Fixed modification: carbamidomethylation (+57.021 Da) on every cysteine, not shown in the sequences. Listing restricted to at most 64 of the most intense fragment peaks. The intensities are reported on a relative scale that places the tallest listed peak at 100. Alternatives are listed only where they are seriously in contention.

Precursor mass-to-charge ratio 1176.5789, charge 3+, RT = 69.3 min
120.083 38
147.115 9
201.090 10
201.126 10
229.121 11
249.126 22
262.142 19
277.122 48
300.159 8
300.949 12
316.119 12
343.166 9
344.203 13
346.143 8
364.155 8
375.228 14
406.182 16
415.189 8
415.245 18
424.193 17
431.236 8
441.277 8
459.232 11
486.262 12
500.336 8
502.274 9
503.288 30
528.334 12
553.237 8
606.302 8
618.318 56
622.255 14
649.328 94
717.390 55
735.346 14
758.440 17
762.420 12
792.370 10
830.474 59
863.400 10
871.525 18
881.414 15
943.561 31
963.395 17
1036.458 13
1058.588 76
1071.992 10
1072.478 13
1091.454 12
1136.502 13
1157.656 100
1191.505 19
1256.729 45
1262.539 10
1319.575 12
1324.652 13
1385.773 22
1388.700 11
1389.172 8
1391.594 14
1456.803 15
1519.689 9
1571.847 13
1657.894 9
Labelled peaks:
- y1 +K, 147.115
- y2 +D, 262.142
- y3 +L, 375.228
- y4 +Q, 503.288
- y5 +D, 618.318
- y6 +V, 717.390
- y7 +L, 830.474
- y8 +I, 943.561
- y9 +D, 1058.588
- y10 +V, 1157.656
- y11 +V, 1256.729
- y12 +E, 1385.773
- y13 +A, 1456.803
- y14 +D, 1571.847
- b2 +EF, 277.122
- b3 +F, 424.193
- b4 +E, 553.237
- b8, 881.414
- b18^2, 1036.458
- b19^2 +A, 1071.992
- b20^2 +E, 1136.502
- y4-17, 486.262
- b3-18, 406.182
- b5-18, 622.255
- b6-18, 735.346
- b7-18, 792.370
- b8-18, 863.400
- a2, 249.126
- internal AE, 201.090
- internal SL, 201.126
- internal DL, 229.121
- internal LDA, 300.159
- internal DAE, 316.119
- internal VDQ, 343.166
- internal FES-18, 346.143
- internal FES, 364.155
- internal DLDA, 415.189
- internal VDIL, 441.277
- imm F, 120.083
Rank 1: EFFESLGAPTHFSDYDLDAEVVDILVDQLDK - almost certain
PTMs: none
Elemental formula: C160H235N35O55
Calculated monoisotopic mass: 3526.6668 Da
Matched intensity: 70%
Source protein: Iron-containing alcohol dehydrogenase (RAK27_15485, A0AAW9K951)
Residues: 338-368
Neutral mass: 3526.715 Da
Order not shown by the fragments: E1-F2, S5-A8, P9-L17

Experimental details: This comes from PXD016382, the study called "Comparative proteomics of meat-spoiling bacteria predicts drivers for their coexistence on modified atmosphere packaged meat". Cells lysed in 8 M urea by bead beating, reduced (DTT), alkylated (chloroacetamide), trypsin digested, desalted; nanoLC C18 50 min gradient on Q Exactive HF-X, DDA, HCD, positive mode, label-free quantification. Sample conditions: material: bacterial cells; medium: meat simulation medium; time: exponential growth phase. The sample was digested using trypsin. Instrument = Q Exactive HF-X; fragmentation = HCD.